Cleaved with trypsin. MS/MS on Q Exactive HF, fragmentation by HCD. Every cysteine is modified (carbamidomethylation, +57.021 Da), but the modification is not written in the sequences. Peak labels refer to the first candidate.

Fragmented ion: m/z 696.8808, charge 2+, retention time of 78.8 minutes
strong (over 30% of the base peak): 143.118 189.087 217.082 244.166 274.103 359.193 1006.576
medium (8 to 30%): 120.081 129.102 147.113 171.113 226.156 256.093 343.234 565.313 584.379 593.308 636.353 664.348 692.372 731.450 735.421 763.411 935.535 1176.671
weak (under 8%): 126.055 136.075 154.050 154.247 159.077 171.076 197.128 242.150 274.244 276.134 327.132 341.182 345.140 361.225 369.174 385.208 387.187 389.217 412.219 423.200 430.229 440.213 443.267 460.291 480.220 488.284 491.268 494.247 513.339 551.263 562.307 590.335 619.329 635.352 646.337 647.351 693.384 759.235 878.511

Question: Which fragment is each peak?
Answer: [(147.11, "y(1) +K"), (244.17, "y(2) +P"), (343.23, "y(3) +V"), (513.34, "y(5) +GL"), (584.38, "y(6) +A"), (731.45, "y(7) +F"), (878.51, "y(8) +F"), (935.54, "y(9) +G"), (1006.58, "y(10) +A"), (1176.67, "y(12) +GI"), (217.08, "b(2) +SE"), (274.10, "b(3) +G"), (387.19, "b(4) +I"), (129.10, "y(1)-H2O"), (226.16, "y(2)-H2O"), (256.09, "b(3)-H2O"), (369.17, "b(4)-H2O"), (440.21, "b(5)-H2O"), (189.09, "a(2)"), (359.19, "a(4)"), (143.12, "internal GI-CO"), (171.11, "internal GI"), (197.13, "internal VP"), (242.15, "internal GIA"), (276.13, "internal AGF"), (389.22, "internal IAGF"), (423.20, "internal AGFF"), (120.08, "immonium F")]

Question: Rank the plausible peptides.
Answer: SEGIAGFFAGLVPK, firm, 99%

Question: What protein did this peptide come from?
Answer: LD43650p (Mtch, Q9V3Y4), residues 183 to 196.